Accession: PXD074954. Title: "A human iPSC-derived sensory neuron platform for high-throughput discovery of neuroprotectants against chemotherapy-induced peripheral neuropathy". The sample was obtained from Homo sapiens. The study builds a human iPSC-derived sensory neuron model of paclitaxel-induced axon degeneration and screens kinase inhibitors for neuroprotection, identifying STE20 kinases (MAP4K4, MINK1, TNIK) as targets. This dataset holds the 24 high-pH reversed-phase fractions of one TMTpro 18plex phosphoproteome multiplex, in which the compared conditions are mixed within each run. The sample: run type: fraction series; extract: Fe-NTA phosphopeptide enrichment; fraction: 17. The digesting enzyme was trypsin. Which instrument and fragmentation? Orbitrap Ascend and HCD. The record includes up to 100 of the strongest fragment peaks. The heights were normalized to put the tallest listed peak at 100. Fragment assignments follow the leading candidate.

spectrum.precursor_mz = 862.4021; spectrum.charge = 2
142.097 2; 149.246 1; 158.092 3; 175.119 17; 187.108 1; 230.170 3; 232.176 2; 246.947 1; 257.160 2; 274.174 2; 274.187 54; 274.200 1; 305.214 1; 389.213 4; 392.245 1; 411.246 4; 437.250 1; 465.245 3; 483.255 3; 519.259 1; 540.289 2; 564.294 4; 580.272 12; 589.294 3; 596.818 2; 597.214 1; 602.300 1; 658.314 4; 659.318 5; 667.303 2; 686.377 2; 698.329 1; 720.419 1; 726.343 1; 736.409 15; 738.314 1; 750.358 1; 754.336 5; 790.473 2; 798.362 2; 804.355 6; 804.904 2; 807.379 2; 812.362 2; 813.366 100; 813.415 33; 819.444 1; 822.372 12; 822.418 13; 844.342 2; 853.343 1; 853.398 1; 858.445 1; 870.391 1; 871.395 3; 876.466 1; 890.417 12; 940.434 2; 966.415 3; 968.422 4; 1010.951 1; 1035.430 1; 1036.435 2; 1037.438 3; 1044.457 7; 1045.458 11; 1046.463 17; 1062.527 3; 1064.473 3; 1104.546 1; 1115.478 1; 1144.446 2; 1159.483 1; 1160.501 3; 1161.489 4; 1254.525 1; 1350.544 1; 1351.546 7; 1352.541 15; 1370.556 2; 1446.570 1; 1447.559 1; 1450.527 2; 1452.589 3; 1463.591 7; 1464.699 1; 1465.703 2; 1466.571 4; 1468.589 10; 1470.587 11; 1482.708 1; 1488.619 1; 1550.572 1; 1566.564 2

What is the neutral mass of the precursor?
1722.790 Da, obtained as 2 × (m/z − 1.00728).

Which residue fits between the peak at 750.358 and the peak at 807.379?
Measured gap 57.021 versus residue mass 57.021: a match to glycine (G).

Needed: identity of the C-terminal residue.
Arginine (R).

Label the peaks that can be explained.
274.187	y2+
813.415	parent-H3PO4++
175.119	y1+
736.409	y6+
890.417	b7-H3PO4+
411.246	y3+
564.294	b3+
465.245	internal VEHV
1062.527	y10-H3PO4+
158.092	y1-NH3+
1160.501	y10+
807.379	b6+
540.289	y4+
257.160	y2-NH3+
750.358	b5+
876.466	y8-H3PO4+
305.214	intact tag
853.398	parent-H2O++
392.245	b1+
819.444	y7-H3PO4+

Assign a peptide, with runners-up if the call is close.
(+304.21)-SGDGEGT(+79.97)PVEHVR [0.99]

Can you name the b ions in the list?
b1, b3, b5 and b6.